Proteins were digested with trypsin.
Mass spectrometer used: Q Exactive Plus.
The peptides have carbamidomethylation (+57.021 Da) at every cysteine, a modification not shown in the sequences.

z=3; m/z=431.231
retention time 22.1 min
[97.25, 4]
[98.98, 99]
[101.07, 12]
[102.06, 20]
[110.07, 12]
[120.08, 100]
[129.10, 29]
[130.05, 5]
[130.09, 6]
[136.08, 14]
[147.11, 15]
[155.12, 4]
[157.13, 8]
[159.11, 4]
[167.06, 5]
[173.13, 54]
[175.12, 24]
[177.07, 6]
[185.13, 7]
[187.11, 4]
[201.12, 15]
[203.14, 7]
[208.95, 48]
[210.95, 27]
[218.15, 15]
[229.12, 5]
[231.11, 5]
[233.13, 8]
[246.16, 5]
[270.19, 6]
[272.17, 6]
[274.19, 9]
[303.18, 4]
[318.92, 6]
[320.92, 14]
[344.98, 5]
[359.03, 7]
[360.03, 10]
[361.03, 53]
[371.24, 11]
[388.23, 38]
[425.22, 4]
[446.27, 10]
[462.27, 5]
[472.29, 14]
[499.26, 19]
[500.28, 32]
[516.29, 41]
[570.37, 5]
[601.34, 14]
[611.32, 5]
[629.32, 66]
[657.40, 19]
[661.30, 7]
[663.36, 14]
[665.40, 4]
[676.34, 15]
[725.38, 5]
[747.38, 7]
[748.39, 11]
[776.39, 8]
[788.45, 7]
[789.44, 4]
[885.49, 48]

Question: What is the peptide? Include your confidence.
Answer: RLTEEFQNVR
Estimated probability: 0.99

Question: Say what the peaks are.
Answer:
  101.07 imm. Q
  102.06 imm. E
  120.08 imm. F
  175.12 y1
  270.19 b2
  274.19 y2
  371.24 b3
  388.23 y3
  472.29 a4
  499.26 y4-NH3
  500.28 b4
  516.29 y4
  611.32 b5-H2O
  629.32 b5
  663.36 y5
  776.39 b6

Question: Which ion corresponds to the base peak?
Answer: Identity of m/z 120.08: imm. F - the immonium ion of phenylalanine.